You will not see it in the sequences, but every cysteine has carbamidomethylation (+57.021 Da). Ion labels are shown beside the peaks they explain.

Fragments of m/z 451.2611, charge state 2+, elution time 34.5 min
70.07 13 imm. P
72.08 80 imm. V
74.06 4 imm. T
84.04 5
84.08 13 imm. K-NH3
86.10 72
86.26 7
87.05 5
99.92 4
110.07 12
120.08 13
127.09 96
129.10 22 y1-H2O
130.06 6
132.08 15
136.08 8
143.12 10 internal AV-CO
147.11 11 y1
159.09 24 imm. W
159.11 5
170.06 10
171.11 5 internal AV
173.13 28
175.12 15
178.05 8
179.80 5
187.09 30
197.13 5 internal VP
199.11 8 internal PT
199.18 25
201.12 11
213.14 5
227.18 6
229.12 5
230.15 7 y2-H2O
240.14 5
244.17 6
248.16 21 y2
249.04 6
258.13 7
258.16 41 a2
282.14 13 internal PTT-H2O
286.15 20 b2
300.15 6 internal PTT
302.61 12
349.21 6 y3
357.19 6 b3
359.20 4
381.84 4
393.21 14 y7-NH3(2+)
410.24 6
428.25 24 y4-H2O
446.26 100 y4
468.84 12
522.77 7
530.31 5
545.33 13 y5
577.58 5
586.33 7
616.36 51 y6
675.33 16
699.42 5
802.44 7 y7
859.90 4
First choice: VWAVPTTK, 99%
Formula: C43H68N10O11; Intensity explained: 51%; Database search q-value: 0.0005; Precursor neutral mass: 900.508 Da; Order not fixed by the main ion series: none

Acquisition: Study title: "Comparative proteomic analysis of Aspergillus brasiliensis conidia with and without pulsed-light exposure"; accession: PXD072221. The biological source of the sample is Aspergillus brasiliensis CBS 101740. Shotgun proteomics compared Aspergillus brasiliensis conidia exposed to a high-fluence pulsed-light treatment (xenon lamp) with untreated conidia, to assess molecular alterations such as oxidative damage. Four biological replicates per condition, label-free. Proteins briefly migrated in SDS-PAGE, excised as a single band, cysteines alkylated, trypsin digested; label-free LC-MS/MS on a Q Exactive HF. Experimental condition: strain: CBS 101740; material: conidia; treatment: untreated control; dose: 0 J/cm2. The protease used was trypsin. Instrument | Q Exactive HF.